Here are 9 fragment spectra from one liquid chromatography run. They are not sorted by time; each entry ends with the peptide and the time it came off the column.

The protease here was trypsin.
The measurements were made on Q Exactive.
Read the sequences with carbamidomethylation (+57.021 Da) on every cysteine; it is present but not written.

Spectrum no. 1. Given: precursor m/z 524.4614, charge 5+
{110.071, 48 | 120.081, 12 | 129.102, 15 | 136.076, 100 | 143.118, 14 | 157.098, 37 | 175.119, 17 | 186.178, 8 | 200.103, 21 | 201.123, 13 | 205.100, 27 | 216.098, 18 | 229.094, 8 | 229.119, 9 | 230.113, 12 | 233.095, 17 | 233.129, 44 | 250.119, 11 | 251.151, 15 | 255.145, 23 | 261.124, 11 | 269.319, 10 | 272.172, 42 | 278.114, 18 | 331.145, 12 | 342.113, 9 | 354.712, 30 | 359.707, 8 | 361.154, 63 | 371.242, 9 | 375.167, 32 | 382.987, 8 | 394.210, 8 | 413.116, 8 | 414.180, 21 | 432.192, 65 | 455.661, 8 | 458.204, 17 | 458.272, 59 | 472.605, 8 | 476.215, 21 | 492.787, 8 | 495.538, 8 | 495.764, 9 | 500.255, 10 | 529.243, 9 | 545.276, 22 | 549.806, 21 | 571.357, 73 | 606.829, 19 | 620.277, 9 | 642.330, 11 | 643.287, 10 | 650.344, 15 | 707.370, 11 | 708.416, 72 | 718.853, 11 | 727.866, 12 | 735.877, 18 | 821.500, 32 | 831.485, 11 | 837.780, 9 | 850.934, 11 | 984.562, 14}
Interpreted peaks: 175.119 is y1, 272.172 is y2, 371.242 is y3, 458.272 is y4, 571.357 is y5, 708.416 is y6, 354.712 is y6++, 821.500 is y7, 984.562 is y8, 492.787 is y8++, 549.806 is y9++, 606.829 is y10++, 650.344 is y11++, 707.370 is y12++, 735.877 is y13++, 233.095 is b2, 361.154 is b3, 432.192 is b4, 545.276 is b5, 642.330 is b6, 255.145 is y2-NH3, 414.180 is b4-H2O, 205.100 is a2, 200.103 is int QA, 201.123 is int LS, 216.098 is int NT, 229.094 is int NN, 230.113 is int TQ, 233.129 is int PY-CO, 250.119 is int YN-CO, 251.151 is int LH, 261.124 is int PY, 278.114 is int YN, 331.145 is int MQA, 375.167 is int PYN, 476.215 is int PYNT, 110.071 is imm(H), 136.076 is imm(Y)
Rank 1: TMQALPYNTQGNSNNYLHLSVPR [0.99]
tR = 34.4 min

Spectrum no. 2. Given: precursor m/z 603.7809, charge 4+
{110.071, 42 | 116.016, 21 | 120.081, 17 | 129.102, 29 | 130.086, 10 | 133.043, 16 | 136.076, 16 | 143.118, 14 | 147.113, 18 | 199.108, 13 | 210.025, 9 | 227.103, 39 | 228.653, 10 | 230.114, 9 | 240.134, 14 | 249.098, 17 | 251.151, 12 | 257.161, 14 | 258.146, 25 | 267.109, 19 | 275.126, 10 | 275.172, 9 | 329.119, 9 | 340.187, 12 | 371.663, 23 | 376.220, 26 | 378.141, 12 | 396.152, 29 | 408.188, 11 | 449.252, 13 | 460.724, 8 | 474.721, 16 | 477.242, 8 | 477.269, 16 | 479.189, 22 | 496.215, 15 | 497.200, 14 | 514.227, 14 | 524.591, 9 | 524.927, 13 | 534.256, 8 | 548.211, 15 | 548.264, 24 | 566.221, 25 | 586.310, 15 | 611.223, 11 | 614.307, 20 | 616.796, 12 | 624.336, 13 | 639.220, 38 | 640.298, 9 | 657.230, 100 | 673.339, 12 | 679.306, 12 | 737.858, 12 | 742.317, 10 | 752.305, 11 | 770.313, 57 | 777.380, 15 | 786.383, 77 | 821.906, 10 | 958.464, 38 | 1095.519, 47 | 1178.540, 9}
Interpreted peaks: 147.113 is y1, 275.172 is y2, 376.220 is y3, 477.269 is y4, 624.336 is y5, 958.464 is y8, 1095.519 is y9, 548.264 is y9++, 616.796 is y10++, 673.339 is y11++, 737.858 is y12++, 786.383 is y13++, 524.591 is y13+++, 821.906 is y14++, 267.109 is b2, 396.152 is b3, 497.200 is b4, 657.230 is b5, 329.119 is b5++, 770.313 is b6, 129.102 is y1-H2O, 130.086 is y1-NH3, 257.161 is y2-H2O, 258.146 is y2-NH3, 777.380 is y13-H2O++, 378.141 is b3-H2O, 479.189 is b4-H2O, 639.220 is b5-H2O, 752.305 is b6-H2O, 742.317 is a6, 199.108 is int PE-CO, 227.103 is int PE, 230.114 is int TQ, 251.151 is int LH, 275.126 is int HH, 340.187 is int PEL, 614.307 is int PELHH, 110.071 is imm(H), 120.081 is imm(F), 133.043 is imm(C(cam)), 136.076 is imm(Y), 524.927 is y13+++ isotope
Rank 1: EHETCLAPELHHGNYFTTQK [0.99]
tR = 21.8 min

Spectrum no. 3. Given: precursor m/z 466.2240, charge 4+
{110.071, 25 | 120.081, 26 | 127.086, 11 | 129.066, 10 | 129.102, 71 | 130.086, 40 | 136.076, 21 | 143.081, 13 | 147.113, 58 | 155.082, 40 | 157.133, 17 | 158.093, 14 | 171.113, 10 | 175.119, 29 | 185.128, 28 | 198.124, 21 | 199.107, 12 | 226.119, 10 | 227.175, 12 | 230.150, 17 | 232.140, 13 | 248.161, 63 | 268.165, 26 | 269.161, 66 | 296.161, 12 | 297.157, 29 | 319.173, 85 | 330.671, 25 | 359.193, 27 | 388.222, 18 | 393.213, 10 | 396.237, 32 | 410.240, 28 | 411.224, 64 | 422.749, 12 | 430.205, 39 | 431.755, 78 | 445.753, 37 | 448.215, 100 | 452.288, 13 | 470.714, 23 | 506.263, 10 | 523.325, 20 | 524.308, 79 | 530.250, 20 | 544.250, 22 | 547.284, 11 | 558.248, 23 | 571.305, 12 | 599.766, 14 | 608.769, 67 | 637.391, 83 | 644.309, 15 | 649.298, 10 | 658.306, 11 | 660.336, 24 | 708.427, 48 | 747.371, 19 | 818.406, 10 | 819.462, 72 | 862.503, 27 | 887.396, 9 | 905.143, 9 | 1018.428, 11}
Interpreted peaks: 175.119 is y1, 232.140 is y2, 319.173 is y3, 448.215 is y4, 547.284 is y5, 199.107 is b2, 470.714 is b8++, 544.250 is b9++, 608.769 is b10++, 658.306 is b11++, 158.093 is y1-NH3, 430.205 is y4-H2O, 599.766 is b10-H2O++, 649.298 is b11-H2O++, 171.113 is a2, 110.071 is imm(H), 120.081 is imm(F)
Rank 1: TPMKDETHFEVVESGR [0.99]
Looks chimeric with: LASPGFPDK (2+), giving 147.113 is y1, 185.128 is b2, 359.193 is y3, 506.263 is y4, 660.336 is y6, 747.371 is y7, 818.406 is y8
tR = 19.0 min

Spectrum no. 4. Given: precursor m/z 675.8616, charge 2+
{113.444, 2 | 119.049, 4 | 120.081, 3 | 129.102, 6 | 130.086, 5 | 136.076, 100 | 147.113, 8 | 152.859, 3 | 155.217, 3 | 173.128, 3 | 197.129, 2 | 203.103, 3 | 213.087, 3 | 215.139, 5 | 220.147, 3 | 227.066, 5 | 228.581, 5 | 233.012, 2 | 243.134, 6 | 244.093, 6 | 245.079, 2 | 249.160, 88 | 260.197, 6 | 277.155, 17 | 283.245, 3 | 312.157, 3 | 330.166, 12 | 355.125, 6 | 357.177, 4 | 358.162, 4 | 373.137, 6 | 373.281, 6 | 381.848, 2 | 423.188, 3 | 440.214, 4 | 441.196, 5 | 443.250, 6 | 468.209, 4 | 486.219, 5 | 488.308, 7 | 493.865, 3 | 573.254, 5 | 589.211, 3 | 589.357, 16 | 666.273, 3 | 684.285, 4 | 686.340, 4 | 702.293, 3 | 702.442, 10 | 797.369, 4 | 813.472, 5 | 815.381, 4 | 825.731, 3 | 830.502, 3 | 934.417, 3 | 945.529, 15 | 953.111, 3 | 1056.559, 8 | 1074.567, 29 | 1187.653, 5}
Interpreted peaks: 147.113 is y1, 260.197 is y2, 373.281 is y3, 488.308 is y4, 589.357 is y5, 702.442 is y6, 830.502 is y7, 945.529 is y8, 1074.567 is y9, 1187.653 is y10, 277.155 is b2, 129.102 is y1-H2O, 130.086 is y1-NH3, 813.472 is y7-NH3, 1056.559 is y9-H2O, 249.160 is a2, 197.129 is int LT-H2O, 215.139 is int LT, 227.066 is int ED-H2O, 243.134 is int LE, 244.093 is int DQ, 245.079 is int ED, 312.157 is int LTD-H2O, 330.166 is int LTD, 355.125 is int EDQ-H2O, 357.177 is int DQL, 358.162 is int LED, 373.137 is int EDQ, 443.250 is int LTDL, 486.219 is int LEDQ, 136.076 is imm(Y)
Rank 1: YLEDQLTDLIK [0.99]
tR = 39.1 min

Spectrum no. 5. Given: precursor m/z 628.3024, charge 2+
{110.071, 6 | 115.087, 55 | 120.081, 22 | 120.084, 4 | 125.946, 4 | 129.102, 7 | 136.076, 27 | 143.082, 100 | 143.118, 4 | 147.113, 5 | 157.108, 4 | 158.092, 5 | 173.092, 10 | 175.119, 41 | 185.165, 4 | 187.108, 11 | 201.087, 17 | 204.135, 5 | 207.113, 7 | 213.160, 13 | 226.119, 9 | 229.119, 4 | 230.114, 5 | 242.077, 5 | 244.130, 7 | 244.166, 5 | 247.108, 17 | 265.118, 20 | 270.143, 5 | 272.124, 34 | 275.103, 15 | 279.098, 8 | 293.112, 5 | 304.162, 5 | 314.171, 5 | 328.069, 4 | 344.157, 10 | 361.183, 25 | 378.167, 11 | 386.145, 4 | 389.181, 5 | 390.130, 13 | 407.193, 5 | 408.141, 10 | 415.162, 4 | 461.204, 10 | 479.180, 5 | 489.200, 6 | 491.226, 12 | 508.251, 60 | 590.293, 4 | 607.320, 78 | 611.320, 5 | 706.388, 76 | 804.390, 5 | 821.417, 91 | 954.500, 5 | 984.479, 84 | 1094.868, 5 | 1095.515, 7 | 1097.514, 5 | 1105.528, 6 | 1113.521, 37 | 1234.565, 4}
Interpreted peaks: 175.119 is y1, 304.162 is y2, 361.183 is y3, 508.251 is y4, 607.320 is y5, 706.388 is y6, 821.417 is y7, 984.479 is y8, 1113.521 is y9, 143.082 is b2, 272.124 is b3, 157.108 is y1-H2O, 158.092 is y1-NH3, 344.157 is y3-NH3, 491.226 is y4-NH3, 590.293 is y5-NH3, 804.390 is y7-NH3, 1095.515 is y9-H2O, 115.087 is a2, 244.130 is a3, 173.092 is int AE-CO, 201.087 is int AE, 265.118 is int EY-CO, 275.103 is int EY-H2O, 279.098 is int YD, 293.112 is int EY, 314.171 is int DVV, 378.167 is int YDV, 390.130 is int EYD-H2O, 408.141 is int EYD, 479.180 is int AEYD, 120.081 is imm(F), 136.076 is imm(Y)
Rank 1: AAEYDVVFGER [0.99]
tR = 27.6 min

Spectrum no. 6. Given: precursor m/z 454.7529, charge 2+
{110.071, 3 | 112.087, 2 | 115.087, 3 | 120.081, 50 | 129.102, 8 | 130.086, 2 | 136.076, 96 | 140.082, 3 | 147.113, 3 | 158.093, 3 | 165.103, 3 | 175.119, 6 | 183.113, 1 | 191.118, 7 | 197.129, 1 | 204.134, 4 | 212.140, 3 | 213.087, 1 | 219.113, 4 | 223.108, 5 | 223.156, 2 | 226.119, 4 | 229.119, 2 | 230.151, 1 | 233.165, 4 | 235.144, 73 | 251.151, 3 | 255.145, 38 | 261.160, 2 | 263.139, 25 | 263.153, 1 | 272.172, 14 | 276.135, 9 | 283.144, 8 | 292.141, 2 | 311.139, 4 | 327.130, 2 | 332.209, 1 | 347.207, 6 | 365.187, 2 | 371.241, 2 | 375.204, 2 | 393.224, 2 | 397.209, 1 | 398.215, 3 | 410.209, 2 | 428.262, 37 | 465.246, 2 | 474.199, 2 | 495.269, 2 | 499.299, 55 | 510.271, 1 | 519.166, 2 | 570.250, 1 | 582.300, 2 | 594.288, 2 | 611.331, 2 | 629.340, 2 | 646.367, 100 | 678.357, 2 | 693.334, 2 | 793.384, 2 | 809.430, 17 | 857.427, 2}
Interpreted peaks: 175.119 is y1, 272.172 is y2, 371.241 is y3, 428.262 is y4, 499.299 is y5, 646.367 is y6, 809.430 is y7, 263.139 is b2, 410.209 is b3, 158.093 is y1-NH3, 255.145 is y2-NH3, 629.340 is y6-NH3, 235.144 is a2, 191.118 is int FA-CO, 197.129 is int VP, 219.113 is int FA, 276.135 is int FAG, 283.144 is int YF-CO, 311.139 is int YF, 375.204 is int FAGV, 112.087 is imm(R-NH3), 120.081 is imm(F), 136.076 is imm(Y)
Rank 1: VYFAGVPR [0.99]
tR = 23.6 min

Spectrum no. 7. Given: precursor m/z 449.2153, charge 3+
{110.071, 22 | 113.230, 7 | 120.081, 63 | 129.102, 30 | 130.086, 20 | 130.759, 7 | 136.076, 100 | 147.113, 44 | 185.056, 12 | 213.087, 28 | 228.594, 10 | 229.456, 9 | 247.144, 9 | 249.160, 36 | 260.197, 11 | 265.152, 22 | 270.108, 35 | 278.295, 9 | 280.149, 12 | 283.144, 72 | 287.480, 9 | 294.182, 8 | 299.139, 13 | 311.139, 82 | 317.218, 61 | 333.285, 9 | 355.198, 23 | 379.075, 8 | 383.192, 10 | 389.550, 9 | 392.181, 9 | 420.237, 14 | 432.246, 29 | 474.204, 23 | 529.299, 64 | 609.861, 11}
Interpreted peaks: 147.113 is y1, 260.197 is y2, 317.218 is y3, 432.246 is y4, 529.299 is y5, 265.152 is y5++, 311.139 is b2, 474.204 is b3, 129.102 is y1-H2O, 130.086 is y1-NH3, 283.144 is a2, 213.087 is int DP, 270.108 is int PDG, 383.192 is int PDGL, 392.181 is int YID, 120.081 is imm(F), 136.076 is imm(Y)
Rank 1: FYYIDDPDGLK [0.99]
tR = 30.8 min

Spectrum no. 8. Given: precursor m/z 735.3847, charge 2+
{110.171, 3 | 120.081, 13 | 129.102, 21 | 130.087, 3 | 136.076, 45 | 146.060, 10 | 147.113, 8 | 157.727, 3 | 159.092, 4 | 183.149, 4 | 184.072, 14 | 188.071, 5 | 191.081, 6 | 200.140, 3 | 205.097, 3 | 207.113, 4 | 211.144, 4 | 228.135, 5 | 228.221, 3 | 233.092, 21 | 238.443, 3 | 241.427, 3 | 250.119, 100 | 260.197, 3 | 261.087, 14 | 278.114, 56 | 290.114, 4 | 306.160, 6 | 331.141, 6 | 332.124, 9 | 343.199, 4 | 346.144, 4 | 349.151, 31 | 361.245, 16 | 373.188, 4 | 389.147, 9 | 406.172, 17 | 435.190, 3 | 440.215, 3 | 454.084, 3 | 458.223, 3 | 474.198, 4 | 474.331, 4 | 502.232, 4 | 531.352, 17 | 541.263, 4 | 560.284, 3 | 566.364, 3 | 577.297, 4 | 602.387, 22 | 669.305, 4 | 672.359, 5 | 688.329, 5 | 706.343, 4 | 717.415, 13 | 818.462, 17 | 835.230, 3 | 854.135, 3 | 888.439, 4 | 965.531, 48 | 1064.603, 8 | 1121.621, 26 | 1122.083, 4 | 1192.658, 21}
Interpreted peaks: 147.113 is y1, 260.197 is y2, 361.245 is y3, 474.331 is y4, 531.352 is y5, 602.387 is y6, 717.415 is y7, 818.462 is y8, 965.531 is y9, 1064.603 is y10, 1121.621 is y11, 1192.658 is y12, 278.114 is b2, 349.151 is b3, 406.172 is b4, 129.102 is y1-H2O, 130.087 is y1-NH3, 261.087 is b2-NH3, 331.141 is b3-H2O, 332.124 is b3-NH3, 389.147 is b4-NH3, 250.119 is a2, 228.135 is int AGV, 343.199 is int AGLT, 435.190 is int FTDA, 120.081 is imm(F), 136.076 is imm(Y)
Rank 1: NYAGVFTDAGLTLK [0.99]
tR = 37.4 min

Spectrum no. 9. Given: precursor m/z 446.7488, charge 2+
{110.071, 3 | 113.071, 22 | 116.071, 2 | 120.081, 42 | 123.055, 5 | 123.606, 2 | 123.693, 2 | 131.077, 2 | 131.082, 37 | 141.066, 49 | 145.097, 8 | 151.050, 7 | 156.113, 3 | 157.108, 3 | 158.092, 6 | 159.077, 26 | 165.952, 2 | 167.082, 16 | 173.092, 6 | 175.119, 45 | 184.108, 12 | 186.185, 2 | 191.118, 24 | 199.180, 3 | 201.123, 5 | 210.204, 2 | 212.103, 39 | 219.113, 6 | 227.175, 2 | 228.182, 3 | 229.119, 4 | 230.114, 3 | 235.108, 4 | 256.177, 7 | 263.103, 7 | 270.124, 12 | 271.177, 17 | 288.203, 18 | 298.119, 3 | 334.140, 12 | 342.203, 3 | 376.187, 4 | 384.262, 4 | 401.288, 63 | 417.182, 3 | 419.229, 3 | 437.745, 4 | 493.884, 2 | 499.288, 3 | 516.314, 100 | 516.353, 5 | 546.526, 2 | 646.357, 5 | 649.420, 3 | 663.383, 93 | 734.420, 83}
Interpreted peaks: 175.119 is y1, 288.203 is y2, 401.288 is y3, 516.314 is y4, 663.383 is y5, 734.420 is y6, 159.077 is b2, 230.114 is b3, 157.108 is y1-H2O, 158.092 is y1-NH3, 271.177 is y2-NH3, 384.262 is y3-NH3, 499.288 is y4-NH3, 646.357 is y5-NH3, 141.066 is b2-H2O, 212.103 is b3-H2O, 131.082 is a2, 437.745 is p-H2O++, 145.097 is int TA-CO, 173.092 is int TA, 191.118 is int AF-CO, 199.180 is int IL-CO, 201.123 is int DI-CO, 219.113 is int AF, 227.175 is int IL, 229.119 is int DI, 235.108 is int FD-CO, 263.103 is int FD, 334.140 is int AFD, 342.203 is int DIL, 376.187 is int FDI, 120.081 is imm(F)
Rank 1: GTAFDILR [0.99]
tR = 31.0 min